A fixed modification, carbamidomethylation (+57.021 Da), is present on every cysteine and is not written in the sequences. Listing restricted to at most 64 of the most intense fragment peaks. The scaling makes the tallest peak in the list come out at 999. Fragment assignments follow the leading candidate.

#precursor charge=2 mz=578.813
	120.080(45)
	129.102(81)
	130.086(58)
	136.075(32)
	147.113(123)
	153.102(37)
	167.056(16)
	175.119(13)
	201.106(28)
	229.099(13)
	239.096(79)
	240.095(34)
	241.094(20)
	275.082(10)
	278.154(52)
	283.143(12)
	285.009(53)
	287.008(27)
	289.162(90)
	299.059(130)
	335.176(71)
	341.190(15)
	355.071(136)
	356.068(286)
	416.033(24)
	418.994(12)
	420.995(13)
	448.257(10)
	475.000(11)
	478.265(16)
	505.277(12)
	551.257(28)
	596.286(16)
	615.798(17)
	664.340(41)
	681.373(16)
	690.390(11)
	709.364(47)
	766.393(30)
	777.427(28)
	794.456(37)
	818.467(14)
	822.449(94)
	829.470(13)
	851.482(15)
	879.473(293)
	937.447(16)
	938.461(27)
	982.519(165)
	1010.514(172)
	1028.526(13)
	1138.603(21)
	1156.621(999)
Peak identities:
mz,ion
120.080,imm. F
129.102,y1-H2O
130.086,y1-NH3
136.075,imm. Y
147.113,y1
278.154,y2
283.143,a2
335.176,y3
448.257,y4
505.277,y8++
596.286,b4
681.373,a5
690.390,y6
709.364,b5
794.456,a6
822.449,b6
829.470,y7-NH3
851.482,a7
879.473,b7
982.519,a8
1010.514,b8
1156.621,parent
Sequences that fit:
1. FYREILGMK: 99%
Mods: none
Theoretical neutral mass: 1155.6111 Da
Matched intensity: 65%
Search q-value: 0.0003
Neutral mass: 1155.611 Da
Order not shown by the fragments: Y2-R3

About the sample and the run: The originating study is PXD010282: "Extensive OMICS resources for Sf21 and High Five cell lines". The study's record names Spodoptera frugiperda and Trichoplusia ni. Conditions of this sample: strain: High Five; material: cells; extract: tryptic peptides, high pH reversed-phase prefractionated; method: MaxQuant Andromeda peak list, HCD FTMS. Digest: trypsin. Multiply charged fragments may be listed at their singly charged m/z, since the data were charge-deconvoluted.